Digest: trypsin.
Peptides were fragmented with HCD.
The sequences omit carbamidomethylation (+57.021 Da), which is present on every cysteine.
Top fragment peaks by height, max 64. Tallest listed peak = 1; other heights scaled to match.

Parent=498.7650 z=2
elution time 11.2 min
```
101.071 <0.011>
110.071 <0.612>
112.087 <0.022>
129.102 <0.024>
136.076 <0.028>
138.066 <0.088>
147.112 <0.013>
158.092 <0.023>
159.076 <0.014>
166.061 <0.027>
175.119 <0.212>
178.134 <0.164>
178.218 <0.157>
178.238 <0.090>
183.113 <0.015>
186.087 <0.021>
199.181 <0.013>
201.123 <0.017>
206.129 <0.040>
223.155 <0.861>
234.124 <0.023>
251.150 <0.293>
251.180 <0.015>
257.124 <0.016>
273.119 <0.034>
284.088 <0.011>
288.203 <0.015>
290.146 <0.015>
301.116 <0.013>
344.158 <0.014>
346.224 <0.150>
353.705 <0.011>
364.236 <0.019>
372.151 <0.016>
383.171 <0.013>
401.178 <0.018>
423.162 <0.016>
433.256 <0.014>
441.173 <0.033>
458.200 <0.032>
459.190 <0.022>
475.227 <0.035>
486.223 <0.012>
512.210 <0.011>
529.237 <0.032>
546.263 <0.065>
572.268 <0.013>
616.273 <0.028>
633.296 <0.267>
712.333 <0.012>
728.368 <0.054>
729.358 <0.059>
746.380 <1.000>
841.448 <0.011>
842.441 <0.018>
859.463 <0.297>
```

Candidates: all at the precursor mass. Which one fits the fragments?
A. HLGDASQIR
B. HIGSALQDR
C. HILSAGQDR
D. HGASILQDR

Which one? C, HILSAGQDR. b and y ions matched to peaks: 5 for A, 5 for B, 9 for C and 3 for D.

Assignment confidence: near certain, 99%
Peak labels: 101.071 Imm-Q, 110.071 Imm-H, 112.087 Imm-R-NH3, 158.092 y1-NH3, 159.076 internal-SA, 175.119 y1, 183.113 internal-LS-H2O, 186.087 internal-GQ, 201.123 internal-LS, 223.155 a2, 251.150 b2, 257.124 internal-AGQ, 273.119 y2-NH3, 290.146 y2, 301.116 internal-GQD, 344.158 internal-SAGQ, 346.224 b3-H2O, 364.236 b3, 372.151 internal-AGQD, 401.178 y3-NH3, 433.256 b4-H2O, 458.200 y4-NH3, 475.227 y4, 529.237 y5-NH3, 546.263 y5, 616.273 y6-NH3, 633.296 y6, 728.368 y7-H2O, 729.358 y7-NH3, 746.380 y7, 841.448 y8-H2O, 842.441 y8-NH3, 859.463 y8